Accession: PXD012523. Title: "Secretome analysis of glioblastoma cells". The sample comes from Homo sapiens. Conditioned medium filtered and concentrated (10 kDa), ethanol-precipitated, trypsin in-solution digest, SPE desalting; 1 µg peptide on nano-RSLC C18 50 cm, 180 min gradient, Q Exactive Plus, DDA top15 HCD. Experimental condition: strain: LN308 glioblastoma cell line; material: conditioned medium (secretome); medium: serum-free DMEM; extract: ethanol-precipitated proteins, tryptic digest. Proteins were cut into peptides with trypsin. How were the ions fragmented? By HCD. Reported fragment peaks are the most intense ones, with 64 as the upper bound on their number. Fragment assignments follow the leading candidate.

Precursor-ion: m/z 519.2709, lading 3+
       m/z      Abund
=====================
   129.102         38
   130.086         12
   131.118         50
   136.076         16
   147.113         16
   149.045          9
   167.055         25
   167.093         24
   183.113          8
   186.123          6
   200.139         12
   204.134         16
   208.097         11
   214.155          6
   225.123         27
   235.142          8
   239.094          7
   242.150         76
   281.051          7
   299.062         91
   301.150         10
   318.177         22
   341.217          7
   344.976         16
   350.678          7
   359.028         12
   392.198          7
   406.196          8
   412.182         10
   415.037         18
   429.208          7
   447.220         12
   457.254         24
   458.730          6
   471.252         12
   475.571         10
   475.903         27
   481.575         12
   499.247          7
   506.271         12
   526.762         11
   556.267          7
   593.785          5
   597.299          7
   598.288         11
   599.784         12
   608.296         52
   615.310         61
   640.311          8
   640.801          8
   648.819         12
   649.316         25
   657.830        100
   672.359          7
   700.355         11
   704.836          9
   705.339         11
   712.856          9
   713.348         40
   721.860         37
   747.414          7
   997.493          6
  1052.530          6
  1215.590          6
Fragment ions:
  147.113 y1 +K
  204.134 y2 +G
  318.177 y3 +N
  447.220 y4 +E
  615.310 y6 +PA
  1052.530 y9 +SRH(+57.02)
  526.762 y9²⁺
  1215.590 y10 +Y
  608.296 y10²⁺
  657.830 y11²⁺ +V
  721.860 y12²⁺ +Q
  481.575 y12³⁺
  242.150 b2 +IQ
  341.217 b3 +V
  747.414 b6 +YSR
  471.252 b7²⁺ +H(+57.02)
  129.102 y1-H2O
  130.086 y1-NH3
  186.123 y2-H2O
  301.150 y3-NH3
  429.208 y4-H2O
  597.299 y6-H2O
  598.288 y6-NH3
  599.784 y10-NH3²⁺
  648.819 y11-H2O²⁺
  649.316 y11-NH3²⁺
  712.856 y12-H2O²⁺
  713.348 y12-NH3²⁺
  225.123 b2-NH3
  214.155 a2
  412.182 internal PAEN
  506.271 internal VYSR
  136.076 Y immonium
Interpretation: IQVYSRH(+57.02)PAENGK
Reliability: high, 90%
Mods: carbamidomethylation on H7
Formula: C67H106N22O21
Monoisotopic mass: 1554.7903 Da
Error: +0.4 ppm
Share of listed intensity explained: 60%
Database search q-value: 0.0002
Organism: Homo sapiens